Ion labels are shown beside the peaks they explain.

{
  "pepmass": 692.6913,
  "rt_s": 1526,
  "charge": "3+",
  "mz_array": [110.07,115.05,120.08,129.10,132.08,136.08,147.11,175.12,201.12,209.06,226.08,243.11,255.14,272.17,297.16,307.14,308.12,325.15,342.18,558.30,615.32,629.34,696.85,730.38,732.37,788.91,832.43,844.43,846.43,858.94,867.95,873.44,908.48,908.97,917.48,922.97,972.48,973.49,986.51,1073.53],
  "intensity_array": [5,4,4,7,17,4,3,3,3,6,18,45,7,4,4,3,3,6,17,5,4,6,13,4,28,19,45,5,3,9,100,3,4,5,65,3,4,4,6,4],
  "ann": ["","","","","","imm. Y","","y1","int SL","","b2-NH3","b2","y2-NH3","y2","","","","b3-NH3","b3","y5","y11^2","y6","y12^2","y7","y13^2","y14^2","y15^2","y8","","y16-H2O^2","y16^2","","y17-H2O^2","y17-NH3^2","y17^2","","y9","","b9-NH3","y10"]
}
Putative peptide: NQVASLAYRTQNTAASQPR
Confidence: 99%
Chemical formula: C86H142N30O30
Calculated monoisotopic mass: 2075.0508 Da
Backbone bonds with an ion: 15 of 18
Measured neutral mass: 2075.052 Da
Stretches of unproven order: N1-Q2, A15-Q17

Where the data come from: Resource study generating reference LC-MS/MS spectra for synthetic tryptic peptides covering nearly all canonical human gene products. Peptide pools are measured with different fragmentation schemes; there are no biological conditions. Fragmentation mode: HCD. Origin: chemical peptide synthesis.